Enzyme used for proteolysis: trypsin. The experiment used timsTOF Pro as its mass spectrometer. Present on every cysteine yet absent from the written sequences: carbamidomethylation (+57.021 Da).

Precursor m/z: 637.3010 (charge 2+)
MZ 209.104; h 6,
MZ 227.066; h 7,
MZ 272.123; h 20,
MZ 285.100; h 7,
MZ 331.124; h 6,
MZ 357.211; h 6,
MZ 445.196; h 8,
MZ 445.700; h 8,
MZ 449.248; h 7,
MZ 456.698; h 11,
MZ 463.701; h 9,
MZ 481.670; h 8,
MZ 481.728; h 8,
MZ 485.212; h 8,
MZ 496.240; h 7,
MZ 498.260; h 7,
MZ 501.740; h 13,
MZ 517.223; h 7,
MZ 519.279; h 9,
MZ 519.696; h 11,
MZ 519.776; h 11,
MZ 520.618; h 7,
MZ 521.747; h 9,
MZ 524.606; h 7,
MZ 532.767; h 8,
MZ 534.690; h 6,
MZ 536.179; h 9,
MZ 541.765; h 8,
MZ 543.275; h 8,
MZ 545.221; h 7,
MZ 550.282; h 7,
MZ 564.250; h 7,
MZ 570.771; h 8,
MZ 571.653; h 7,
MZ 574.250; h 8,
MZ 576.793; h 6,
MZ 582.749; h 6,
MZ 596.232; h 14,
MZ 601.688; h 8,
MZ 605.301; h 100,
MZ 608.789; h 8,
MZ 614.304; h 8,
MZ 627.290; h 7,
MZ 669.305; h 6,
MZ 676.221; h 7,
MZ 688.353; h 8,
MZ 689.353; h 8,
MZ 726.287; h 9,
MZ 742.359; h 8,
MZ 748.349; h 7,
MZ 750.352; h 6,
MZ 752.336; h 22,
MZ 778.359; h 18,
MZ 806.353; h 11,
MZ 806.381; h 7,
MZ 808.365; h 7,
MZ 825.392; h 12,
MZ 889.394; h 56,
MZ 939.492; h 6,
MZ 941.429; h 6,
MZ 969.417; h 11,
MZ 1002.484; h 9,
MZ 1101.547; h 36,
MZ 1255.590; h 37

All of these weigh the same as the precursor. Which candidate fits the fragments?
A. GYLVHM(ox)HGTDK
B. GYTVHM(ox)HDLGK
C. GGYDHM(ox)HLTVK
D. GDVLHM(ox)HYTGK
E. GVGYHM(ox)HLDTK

GDVLHM(ox)HYTGK, option D.

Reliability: 99%
Fragment matches: 605.301 y5 | 889.394 y7 | 1101.547 y9 | 752.336 y6 | 272.123 b3 | 778.359 a7 | 501.740 y8^2 | 825.392 y7-CH4SO | 806.353 b7 | 969.417 b8 | 1002.484 y8 | 445.700 y7^2 13C | 608.789 y10^2 | 445.196 y7^2 | 742.359 b7-CH4SO | 485.212 b8^2 | 564.250 b10^2 | 285.100 internal HM(ox) | 941.429 a8 | 576.793 y10-CH4SO^2 | 669.305 b6